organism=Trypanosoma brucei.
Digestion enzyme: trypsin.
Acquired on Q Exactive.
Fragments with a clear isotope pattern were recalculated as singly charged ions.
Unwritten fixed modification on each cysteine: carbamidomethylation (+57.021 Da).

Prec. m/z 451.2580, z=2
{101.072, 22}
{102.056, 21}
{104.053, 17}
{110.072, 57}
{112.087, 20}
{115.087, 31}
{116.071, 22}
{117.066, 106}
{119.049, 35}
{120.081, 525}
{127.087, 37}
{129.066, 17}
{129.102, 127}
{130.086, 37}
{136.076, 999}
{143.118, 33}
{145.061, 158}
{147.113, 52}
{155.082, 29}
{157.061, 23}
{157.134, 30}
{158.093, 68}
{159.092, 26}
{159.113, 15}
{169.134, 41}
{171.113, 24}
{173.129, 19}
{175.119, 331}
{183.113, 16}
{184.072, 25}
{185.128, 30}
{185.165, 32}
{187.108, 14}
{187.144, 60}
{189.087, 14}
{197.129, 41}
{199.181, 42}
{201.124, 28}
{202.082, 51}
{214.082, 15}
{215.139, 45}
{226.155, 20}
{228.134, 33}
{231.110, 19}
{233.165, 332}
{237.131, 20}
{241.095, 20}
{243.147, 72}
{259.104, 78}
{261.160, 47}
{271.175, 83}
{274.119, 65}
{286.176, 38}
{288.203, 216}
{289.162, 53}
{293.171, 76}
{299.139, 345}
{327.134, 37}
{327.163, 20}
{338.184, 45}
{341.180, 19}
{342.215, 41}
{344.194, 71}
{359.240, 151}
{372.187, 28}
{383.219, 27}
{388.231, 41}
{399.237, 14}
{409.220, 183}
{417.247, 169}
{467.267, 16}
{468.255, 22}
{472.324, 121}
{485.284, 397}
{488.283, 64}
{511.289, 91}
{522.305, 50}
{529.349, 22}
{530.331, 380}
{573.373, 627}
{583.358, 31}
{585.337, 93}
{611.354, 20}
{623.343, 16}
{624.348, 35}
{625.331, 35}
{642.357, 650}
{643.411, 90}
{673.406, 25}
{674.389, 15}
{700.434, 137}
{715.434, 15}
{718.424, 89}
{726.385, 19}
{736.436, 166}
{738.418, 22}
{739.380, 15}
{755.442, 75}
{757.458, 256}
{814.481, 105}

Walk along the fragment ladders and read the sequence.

The 2+ precursor ion, m/z 451.2580, has neutral mass 900.501 Da.

The y series goes from the C-terminus, and its starting value is water plus a proton (19.018):
y1 175.119: +156.101 = R
y2 288.203: +113.084 = L/I
y3 417.247: +129.044 = E
y4 530.331: +113.084 = L/I
y5 643.411: +113.080 = L/I
y6 700.434: +57.023 = G
y7 757.458: +57.024 = G
y8 814.481: +57.023 = G
The whole peptide (MH+) lies 87.03 above the last y ion, matching S

Series: b; read from: N-terminus; start: a proton (1.007):
b2 145.061: +144.054 = a gap consistent with G + S
b3 202.082: +57.021 = G
b4 259.104: +57.022 = G
b5 372.187: +113.083 = L/I

The match is the peptide SGGGLLELR. Its calculated mass is 900.503 Da. The ladders do not distinguish L from I.

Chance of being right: 99%
Peak identities: {"530.331": "y4+", "175.119": "y1+", "757.458": "y7+", "288.203": "y2+", "417.247": "y3+", "145.061": "b2+", "700.434": "y6+", "117.066": "a2+", "814.481": "y8+", "643.411": "y5+", "271.175": "y2-NH3+", "259.104": "b4+", "344.194": "a5+", "158.093": "y1-NH3+", "202.082": "b3+", "228.134": "internal GGL", "372.187": "b5+", "184.072": "b3-H2O+", "102.056": "imm(E)", "112.087": "imm(R-NH3)", "241.095": "b4-H2O+", "231.110": "a4+", "467.267": "b6-H2O+", "399.237": "y3-H2O+"}